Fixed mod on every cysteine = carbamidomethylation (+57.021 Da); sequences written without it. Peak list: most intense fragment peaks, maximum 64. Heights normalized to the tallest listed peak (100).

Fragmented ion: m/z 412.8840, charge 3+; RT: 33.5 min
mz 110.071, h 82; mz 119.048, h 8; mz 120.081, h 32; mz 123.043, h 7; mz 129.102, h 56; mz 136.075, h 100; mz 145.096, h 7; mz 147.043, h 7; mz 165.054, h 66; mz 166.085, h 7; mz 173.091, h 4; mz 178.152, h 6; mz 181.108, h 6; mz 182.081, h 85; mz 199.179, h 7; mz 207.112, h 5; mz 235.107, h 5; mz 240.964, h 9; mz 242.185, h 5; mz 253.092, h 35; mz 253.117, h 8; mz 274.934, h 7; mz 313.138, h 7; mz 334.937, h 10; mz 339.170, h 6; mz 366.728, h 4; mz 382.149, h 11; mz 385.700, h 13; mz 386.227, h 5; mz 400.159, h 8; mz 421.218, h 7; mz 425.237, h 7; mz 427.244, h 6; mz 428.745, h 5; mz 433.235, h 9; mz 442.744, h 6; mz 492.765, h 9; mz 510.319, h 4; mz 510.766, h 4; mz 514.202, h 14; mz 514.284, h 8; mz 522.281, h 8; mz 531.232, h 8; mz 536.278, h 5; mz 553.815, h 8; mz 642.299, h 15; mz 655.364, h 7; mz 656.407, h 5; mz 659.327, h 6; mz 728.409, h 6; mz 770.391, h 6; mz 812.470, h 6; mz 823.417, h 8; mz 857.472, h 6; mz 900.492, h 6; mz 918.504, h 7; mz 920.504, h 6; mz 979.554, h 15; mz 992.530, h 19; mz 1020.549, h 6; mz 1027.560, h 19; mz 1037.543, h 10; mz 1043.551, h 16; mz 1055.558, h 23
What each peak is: {"y1": 182.081, "y2": 253.117, "b2": 253.092, "b3": 400.159, "b4": 514.202, "b5": 642.299, "b6": 770.391, "b6 2+": 385.700, "b8 2+": 492.765, "b9": 1055.558, "y2-H2O": 235.107, "b3-H2O": 382.149, "b5-NH3 2+": 313.138, "b7-H2O 2+": 433.235, "b9-H2O": 1037.543, "a9": 1027.560, "int(TA-CO)": 145.096, "int(TA)": 173.091, "int(KL)": 242.185, "immonium H": 110.071, "immonium F": 120.081, "immonium Y": 136.075}
Interpretation: HDFNKKLTAY
Probability: 0.99
Alternatives: none close
PTMs: none
Share of listed intensity explained: 55%
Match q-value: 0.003
Measured neutral mass: 1235.630 Da
Order taken from the database: H1-D2, L7-T8

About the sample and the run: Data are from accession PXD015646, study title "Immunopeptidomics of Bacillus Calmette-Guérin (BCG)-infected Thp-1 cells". Experimental condition: organism: Homo sapiens infected with Mycobacterium bovis BCG; strain: THP-1; material: macrophage-like cells (PMA-differentiated); treatment: infection with BCG-GFP; extract: HLA class I-bound peptides (W6/32 immunoprecipitation); fraction: pooled even HPLC fractions. The peptides were analyzed without enzymatic digestion. For these measurements the instrument was Orbitrap Fusion Lumos.